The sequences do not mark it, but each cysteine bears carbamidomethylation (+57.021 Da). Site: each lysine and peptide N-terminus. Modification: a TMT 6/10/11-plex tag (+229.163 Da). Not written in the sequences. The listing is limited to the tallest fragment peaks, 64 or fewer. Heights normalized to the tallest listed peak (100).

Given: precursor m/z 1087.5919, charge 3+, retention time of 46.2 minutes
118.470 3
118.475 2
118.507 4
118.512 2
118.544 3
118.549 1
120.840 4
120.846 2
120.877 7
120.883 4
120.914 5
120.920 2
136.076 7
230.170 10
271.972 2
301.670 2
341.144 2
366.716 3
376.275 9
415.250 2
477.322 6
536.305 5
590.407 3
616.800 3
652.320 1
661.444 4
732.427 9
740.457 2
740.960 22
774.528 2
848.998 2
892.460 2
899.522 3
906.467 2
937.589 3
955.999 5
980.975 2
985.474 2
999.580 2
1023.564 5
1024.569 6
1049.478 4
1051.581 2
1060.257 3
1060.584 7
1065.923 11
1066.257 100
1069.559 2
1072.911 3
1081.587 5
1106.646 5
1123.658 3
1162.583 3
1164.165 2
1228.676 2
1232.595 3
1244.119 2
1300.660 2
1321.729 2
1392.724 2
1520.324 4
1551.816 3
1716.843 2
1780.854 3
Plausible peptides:
  GQGM(+15.99)SVEDLTTVTTDKGEYLALTK (99%)
Mods: oxidation on M4 | Theoretical neutral mass: 3259.7466 Da | Mass error: +2.2 ppm | Matched intensity: 62% | Cleavages seen: 16 of 23 | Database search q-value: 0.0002 | Species: Oceanidesulfovibrio marinus
Fragment assignments: 376.275 (y1), 477.322 (y2), 590.407 (y3), 661.444 (y4), 774.528 (y5), 937.589 (y6), 1123.658 (y8), 740.960 (y9^2), 848.998 (y11^2), 899.522 (y12^2), 999.580 (y14^2), 1106.646 (y16^2), 1164.165 (y17^2), 1228.676 (y18^2), 1321.729 (y20^2), 415.250 (b2), 1049.478 (b8), 1780.854 (b15), 1069.559 (b16^2), 1244.119 (b19^2), 1300.660 (b20^2), 1392.724 (b22^2), 985.474 (b8-64), 1716.843 (b15-64), 1066.257 (p-64^3), 1081.587 (p-18^3), 136.076 (immonium Y), 230.170 (whole tag)

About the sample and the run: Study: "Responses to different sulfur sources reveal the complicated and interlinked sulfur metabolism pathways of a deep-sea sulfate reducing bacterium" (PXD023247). Sampled organism(s): Oceanidesulfovibrio marinus. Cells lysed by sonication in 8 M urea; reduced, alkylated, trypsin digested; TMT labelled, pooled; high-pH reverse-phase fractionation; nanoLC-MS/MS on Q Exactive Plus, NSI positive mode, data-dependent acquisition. Sample details: run type: fraction series; strain: CS1; material: cells. The sample was digested using trypsin. Measured on Q Exactive Plus (HCD).